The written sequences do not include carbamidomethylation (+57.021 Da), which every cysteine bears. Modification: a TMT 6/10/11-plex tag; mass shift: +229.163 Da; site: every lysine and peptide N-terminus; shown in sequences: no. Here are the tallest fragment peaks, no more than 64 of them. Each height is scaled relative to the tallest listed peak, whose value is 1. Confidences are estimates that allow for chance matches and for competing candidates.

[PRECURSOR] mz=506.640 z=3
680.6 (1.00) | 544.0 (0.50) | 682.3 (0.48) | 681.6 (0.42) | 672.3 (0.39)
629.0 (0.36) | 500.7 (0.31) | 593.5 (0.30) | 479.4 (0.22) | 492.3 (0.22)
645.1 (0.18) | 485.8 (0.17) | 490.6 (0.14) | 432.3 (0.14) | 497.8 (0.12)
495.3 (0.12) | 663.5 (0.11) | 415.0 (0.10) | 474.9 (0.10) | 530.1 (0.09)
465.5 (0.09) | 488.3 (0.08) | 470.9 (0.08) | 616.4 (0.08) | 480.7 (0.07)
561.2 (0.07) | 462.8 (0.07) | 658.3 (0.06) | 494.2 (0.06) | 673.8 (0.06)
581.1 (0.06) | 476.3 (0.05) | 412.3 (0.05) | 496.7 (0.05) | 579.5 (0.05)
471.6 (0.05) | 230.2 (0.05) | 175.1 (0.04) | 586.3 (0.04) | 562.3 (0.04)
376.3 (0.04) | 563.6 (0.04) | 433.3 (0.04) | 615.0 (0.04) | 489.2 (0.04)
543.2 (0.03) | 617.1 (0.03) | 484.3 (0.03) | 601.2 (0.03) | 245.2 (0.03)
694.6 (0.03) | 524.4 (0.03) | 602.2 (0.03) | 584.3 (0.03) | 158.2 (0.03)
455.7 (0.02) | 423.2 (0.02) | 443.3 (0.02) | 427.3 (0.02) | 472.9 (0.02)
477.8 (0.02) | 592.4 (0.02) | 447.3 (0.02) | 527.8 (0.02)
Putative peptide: GALKEEVASR
Confidence: very strong
Molecular formula: C60[13C]8H118N16[15N]2O20; Theoretical neutral mass: 1516.8979 Da; Share of listed intensity explained: 36%; Backbone bonds with an ion: 6 of 9; Source protein: Cingulin (CGN, Q9P2M7); Taxon: Homo sapiens; Residues the ladder does not order: G1-K4
Fragment assignments: 544.0 [b6++] | 672.3 [b9++] | 629.0 [b8++] | 500.7 [precursor-H2O+++] | 593.5 [b7++] | 479.4 [b5++] | 432.3 [y4+] | 663.5 [b9-H2O++] | 415.0 [b4++] | 561.2 [y5+] | 175.1 [y1+] | 433.3 [y4+ M+1] | 443.3 [a3+]

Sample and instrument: Sample origin: Homo sapiens. The sample: run type: fraction series; material: hiPSC-derived pancreatic endocrine cells and adult pancreatic islets (mixed in TMT pool); extract: basic pH reversed-phase peptide fraction. Protease for the digest: trypsin. Measured on Orbitrap Fusion (CID). MS2 resolution: low (0.5 m/z tolerance).